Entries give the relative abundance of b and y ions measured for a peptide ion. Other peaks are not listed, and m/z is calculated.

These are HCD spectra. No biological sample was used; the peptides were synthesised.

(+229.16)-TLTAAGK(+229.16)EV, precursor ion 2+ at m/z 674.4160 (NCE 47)
[
1017.614 [30] y8;
904.530 [70] y7;
803.482 [90] y6;
744.445 [80] b6;
732.445 [130] y5;
687.424 [140] b5;
661.408 [170] y4;
616.387 [320] b4;
615.877 [10] b8++;
604.387 [80] y3;
551.355 [20] b7++;
545.350 [480] b3;
444.302 [440] b2;
331.218 [1000] b1
]

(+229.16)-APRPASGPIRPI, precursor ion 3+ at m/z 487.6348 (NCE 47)
[
907.536 [170] y9;
866.505 [40] b7;
810.483 [100] y8;
739.446 [160] y7;
652.414 [110] y6;
595.393 [50] y5;
538.824 [70] b9++;
498.340 [50] y4;
482.282 [120] b8++;
433.756 [530] b7++;
405.745 [40] y8++;
385.256 [50] y3;
361.729 [30] b5++;
301.207 [1000] b1;
298.200 [30] y5++;
277.684 [120] b3++;
229.155 [420] y2
]

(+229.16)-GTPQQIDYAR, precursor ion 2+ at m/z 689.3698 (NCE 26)
[
1203.621 [90] b9;
1132.584 [50] b8;
1091.548 [40] y9;
990.500 [250] y8;
969.520 [680] b7;
893.448 [10] y7;
854.493 [90] b6;
765.389 [20] y6;
741.409 [110] b5;
637.330 [30] y5;
613.351 [90] b4;
546.278 [10] y9++;
524.246 [40] y4;
495.754 [10] y8++;
409.219 [1000] y3;
388.239 [390] b2;
287.192 [80] b1;
246.156 [30] y2;
175.119 [250] y1
]

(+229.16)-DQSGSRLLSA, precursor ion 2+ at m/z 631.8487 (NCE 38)
[
918.500 [853] y9;
790.442 [232] y8;
704.341 [253] b5;
646.388 [53] y6;
617.309 [432] b4;
587.325 [242] b9++;
560.288 [316] b3;
559.356 [42] y5;
543.809 [253] b8++;
487.267 [211] b7++;
473.256 [526] b2;
430.725 [895] b6++;
345.197 [1000] b1;
290.171 [32] y3;
177.087 [432] y2
]

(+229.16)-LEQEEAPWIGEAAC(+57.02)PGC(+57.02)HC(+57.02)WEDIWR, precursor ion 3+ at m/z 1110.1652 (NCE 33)
[
1515.626 [300] y11;
1429.099 [60] y23++;
1418.573 [60] y10;
1325.694 [100] b9;
1212.610 [270] b8;
1201.521 [90] y8;
1200.509 [70] y19++;
1064.462 [140] y7;
1002.401 [70] y16++;
929.478 [1000] b6;
909.369 [90] y14++;
904.431 [100] y6;
873.850 [90] y13++;
858.441 [260] b5;
838.332 [140] y12++;
758.316 [680] y11++;
729.398 [90] b4;
718.352 [60] y5;
601.264 [50] y8++;
589.309 [110] y4;
474.282 [200] y3;
472.297 [80] b2;
361.198 [110] y2;
343.254 [80] b1;
175.119 [140] y1
]

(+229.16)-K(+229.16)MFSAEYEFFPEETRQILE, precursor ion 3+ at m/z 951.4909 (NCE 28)
[
1738.891 [10] b10;
1591.823 [31] b9;
1537.753 [20] y12;
1444.755 [41] b8;
1408.711 [82] y11;
1315.712 [20] b7;
1296.664 [31] b17++;
1261.642 [184] y10;
1240.122 [10] b16++;
1176.093 [10] b15++;
1152.649 [41] b6;
1114.574 [816] y9;
1098.042 [10] b14++;
1047.518 [41] b13++;
1023.606 [20] b5;
1017.521 [51] y8;
982.997 [31] b12++;
888.479 [71] y7;
869.949 [745] b10++;
796.415 [1000] b9++;
759.436 [133] y6;
722.881 [979] b8++;
658.360 [255] b7++;
631.325 [112] y10++;
587.428 [10] b1;
576.828 [326] b6++;
557.791 [245] y9++;
512.307 [71] b5++;
502.287 [10] y4;
476.788 [71] b4++;
433.272 [41] b3++;
359.738 [20] b2++;
294.218 [20] b1++;
261.145 [112] y2;
148.060 [31] y1
]

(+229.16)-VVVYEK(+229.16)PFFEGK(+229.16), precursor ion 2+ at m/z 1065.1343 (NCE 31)
[
1801.030 [150] y11;
1701.962 [170] y10;
1696.971 [400] b10;
1602.893 [500] y9;
1439.830 [150] y8;
1310.787 [350] y7;
1176.739 [770] b6;
953.529 [1000] y6;
901.019 [350] y11++;
851.484 [150] y10++;
848.989 [130] b10++;
819.481 [410] b5;
801.950 [210] y9++;
690.439 [150] b4;
527.375 [590] b3;
433.297 [490] y2;
428.307 [580] b2;
376.276 [370] y1;
329.239 [560] b1
]

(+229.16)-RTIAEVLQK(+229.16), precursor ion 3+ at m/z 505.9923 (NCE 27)
[
506.821 [1000] b7++;
504.334 [1000] y2;
450.279 [500] b6++;
400.745 [500] b5++
]

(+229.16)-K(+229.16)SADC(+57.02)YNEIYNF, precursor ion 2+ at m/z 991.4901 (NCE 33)
[
1539.788 [10] b9;
1426.704 [30] b8;
1297.661 [20] b7;
1183.618 [10] b6;
1020.555 [10] b5;
908.951 [50] b11++;
860.524 [60] b4;
851.929 [70] b10++;
770.398 [320] b9++;
745.497 [10] b3;
713.855 [1000] b8++;
649.334 [240] b7++;
592.313 [50] b6++;
587.428 [30] b1;
443.193 [10] y3;
280.129 [40] y2
]

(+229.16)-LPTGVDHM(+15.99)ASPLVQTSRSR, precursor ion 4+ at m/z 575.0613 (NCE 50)
[
1043.596 [30] y9;
949.530 [10] b7;
946.543 [30] y8;
833.459 [50] y7;
812.472 [410] b6;
734.390 [80] y6;
697.445 [90] b5;
676.348 [20] b11++;
606.332 [70] y5;
601.336 [90] y11++;
598.376 [400] b4;
584.305 [20] b9++;
565.817 [50] y10++;
548.787 [30] b8++;
541.355 [120] b3;
522.301 [200] y9++;
475.269 [110] b7++;
473.775 [20] y8++;
440.307 [40] b2;
418.252 [20] y3;
417.233 [60] y7++;
401.226 [40] y11+++;
367.699 [20] y6++;
343.254 [1000] b1;
303.670 [20] y5++;
262.151 [90] y2;
175.119 [320] y1;
169.100 [30] y4+++
]

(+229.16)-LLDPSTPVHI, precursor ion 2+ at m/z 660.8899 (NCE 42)
[
1052.619 [50] b8;
978.525 [80] y9;
856.498 [190] b6;
755.450 [120] b5;
668.418 [50] b4;
595.343 [20] b9++;
571.365 [1000] b3;
465.282 [70] y4;
456.338 [150] b2;
368.229 [20] y3;
343.254 [310] b1;
269.161 [540] y2
]

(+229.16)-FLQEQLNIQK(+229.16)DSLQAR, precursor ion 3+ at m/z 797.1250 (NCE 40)
[
1771.986 [10] y13;
1642.944 [20] y12;
1514.885 [40] y11;
1401.801 [70] y10;
1343.752 [40] b9;
1287.758 [40] y9;
1215.693 [50] b8;
1174.674 [90] y8;
1108.128 [40] b15++;
1102.609 [180] b7;
1072.609 [10] b14++;
1046.616 [90] y7;
1007.068 [30] y15++;
988.567 [120] b6;
952.038 [20] b12++;
950.526 [40] y14++;
908.522 [70] b11++;
886.497 [30] y13++;
875.482 [420] b5;
851.009 [10] b10++;
821.976 [30] y12++;
757.946 [30] y11++;
747.424 [440] b4;
701.404 [40] y10++;
689.358 [160] y6;
644.383 [60] y9++;
618.381 [550] b3;
587.841 [30] y8++;
574.331 [1000] y5;
523.811 [20] y7++;
490.323 [590] b2;
487.299 [90] y4;
377.239 [810] b1;
374.215 [130] y3;
246.156 [110] y2;
175.119 [480] y1
]

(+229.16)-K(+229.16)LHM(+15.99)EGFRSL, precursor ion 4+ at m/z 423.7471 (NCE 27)
[
855.403 [10] y7;
708.367 [150] y6;
700.512 [10] b2;
579.325 [320] y5;
522.303 [70] y4;
492.807 [20] b4++;
491.952 [50] b8+++;
428.205 [100] y7++;
419.289 [1000] b3++;
390.895 [60] b6+++;
375.235 [40] y3;
371.888 [110] b5+++;
350.760 [210] b2++;
328.874 [140] b4+++;
294.218 [30] b1++;
279.862 [140] b3+++;
219.134 [30] y2;
132.102 [40] y1;
110.071 [120] imm H
]